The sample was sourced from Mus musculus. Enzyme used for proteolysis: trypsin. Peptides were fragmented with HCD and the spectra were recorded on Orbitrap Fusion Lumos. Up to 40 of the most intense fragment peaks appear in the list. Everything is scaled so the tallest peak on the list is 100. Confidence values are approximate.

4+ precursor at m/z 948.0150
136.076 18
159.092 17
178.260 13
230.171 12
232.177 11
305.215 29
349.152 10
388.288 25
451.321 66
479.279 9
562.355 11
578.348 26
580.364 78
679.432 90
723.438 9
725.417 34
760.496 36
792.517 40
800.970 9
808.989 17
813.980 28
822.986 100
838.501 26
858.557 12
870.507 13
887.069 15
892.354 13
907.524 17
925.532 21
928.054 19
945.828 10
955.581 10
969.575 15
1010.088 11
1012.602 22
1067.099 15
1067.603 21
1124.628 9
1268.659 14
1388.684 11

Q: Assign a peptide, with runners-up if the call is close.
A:
1. [+304.2071]-SSVFLSWTK[+304.2071]PIYDGGC[+57.0215]EIQGYIVEK[+304.2071] (99%)

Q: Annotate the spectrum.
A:
* 136.076 = imm Y
* 159.092 = imm W
* 305.215 = tag ion
* 349.152 = internal QGY
* 451.321 = y1
* 479.279 = b2
* 562.355 = y2-H2O
* 578.348 = b3
* 580.364 = y2
* 679.432 = y3
* 725.417 = b4
* 792.517 = y4
* 813.980 = b9-H2O(2+)
* 822.986 = b9(2+)
* 838.501 = b5
* 907.524 = b6-H2O
* 925.532 = b6
* 928.054 = b11(2+)
* 955.581 = y5
* 1012.602 = y6
* 1067.099 = b13(2+)
* 1067.603 = b13(2+)+i
* 1268.659 = b17(2+)

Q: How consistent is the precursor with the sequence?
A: Error -0.2 ppm vs. calculated m/z 948.0152.

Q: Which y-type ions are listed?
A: y1, y2, y3, y4, y5 and y6.

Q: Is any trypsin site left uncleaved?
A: No missed sites.

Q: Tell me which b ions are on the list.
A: b2, b3, b4, b5, b6, b9, b11, b13 and b17.